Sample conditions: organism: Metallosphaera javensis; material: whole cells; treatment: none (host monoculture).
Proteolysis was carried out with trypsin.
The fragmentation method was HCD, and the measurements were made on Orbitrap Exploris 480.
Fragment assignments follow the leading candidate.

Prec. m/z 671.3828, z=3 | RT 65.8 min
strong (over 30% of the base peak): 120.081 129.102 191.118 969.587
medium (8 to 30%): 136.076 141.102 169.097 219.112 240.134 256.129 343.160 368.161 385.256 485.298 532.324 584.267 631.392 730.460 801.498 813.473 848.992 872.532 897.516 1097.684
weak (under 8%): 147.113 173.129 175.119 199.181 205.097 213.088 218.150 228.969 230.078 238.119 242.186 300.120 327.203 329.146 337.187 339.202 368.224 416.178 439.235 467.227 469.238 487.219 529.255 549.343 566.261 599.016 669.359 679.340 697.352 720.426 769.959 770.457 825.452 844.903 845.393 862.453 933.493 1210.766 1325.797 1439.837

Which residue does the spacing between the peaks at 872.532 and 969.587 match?
The gap comes to 97.055. The residue that fits is proline (P), residue mass 97.053.

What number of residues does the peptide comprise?
Its length is 19 residues.

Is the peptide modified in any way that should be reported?
No, none.

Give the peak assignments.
{"175.119": "y1", "385.256": "y3", "532.324": "y4", "631.392": "y5", "730.460": "y6", "801.498": "y7", "872.532": "y8", "969.587": "y9", "485.298": "y9 2+", "1097.684": "y10", "549.343": "y10 2+", "1210.766": "y11", "1325.797": "y12", "1439.837": "y13", "720.426": "y13 2+", "769.959": "y14 2+", "813.473": "y15 2+", "848.992": "y16 2+", "897.516": "y17 2+", "219.112": "b2", "191.118": "a2", "141.102": "int. PA-CO", "169.097": "int. PA", "230.078": "int. ND", "238.119": "int. PAS-H2O", "240.134": "int. PAA", "242.186": "int. LK", "256.129": "int. PAS", "329.146": "int. VND", "339.202": "int. PAAV", "343.160": "int. NDL", "416.178": "int. SVND", "469.238": "int. PASVN", "584.267": "int. PASVND", "120.081": "F immonium", "770.457": "y14 2+ isotope"}

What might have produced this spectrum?
AFPASVNDLKPAAVVFPLR 99%